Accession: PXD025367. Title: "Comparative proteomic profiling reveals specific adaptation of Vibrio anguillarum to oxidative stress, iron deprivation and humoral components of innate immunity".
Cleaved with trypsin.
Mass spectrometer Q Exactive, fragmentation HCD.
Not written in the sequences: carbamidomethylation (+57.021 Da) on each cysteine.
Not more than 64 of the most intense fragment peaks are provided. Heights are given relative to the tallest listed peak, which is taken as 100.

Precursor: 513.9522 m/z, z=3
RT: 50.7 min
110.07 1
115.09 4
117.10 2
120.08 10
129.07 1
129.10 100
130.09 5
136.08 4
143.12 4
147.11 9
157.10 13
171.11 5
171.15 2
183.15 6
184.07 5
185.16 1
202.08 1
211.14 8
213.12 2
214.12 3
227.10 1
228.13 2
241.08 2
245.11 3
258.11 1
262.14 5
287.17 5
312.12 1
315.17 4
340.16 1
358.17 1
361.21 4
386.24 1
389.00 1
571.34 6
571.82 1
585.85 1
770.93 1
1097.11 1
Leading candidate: [Carbamyl]-IGSGLVQEAAPLVDK
Confidence: probable, 90%
PTMs: carbamylation on the N-terminus; Formula: C67H114N18O23; Calculated mass: 1538.8304 Da; Matched intensity: 81%; Bond coverage: 7 of 14; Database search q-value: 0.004; Measured neutral mass: 1538.835 Da; Order taken from the database: S3-G4, L5-A10, P11-L12
Peaks accounted for: a1 (129.10), b1 (157.10), y1 (147.11), PL internal (211.14), PL-CO internal (183.15), y5 (571.34), y1-NH3 (130.09), GSG-H2O internal (184.07), y2 (262.14), GL internal (171.11), GL-CO internal (143.12), GSGL internal (315.17), y3 (361.21), b2 (214.12), y2-NH3 (245.11), VQ internal (228.13), QE internal (258.11), b4-H2O (340.16), GSG internal (202.08), b4 (358.17)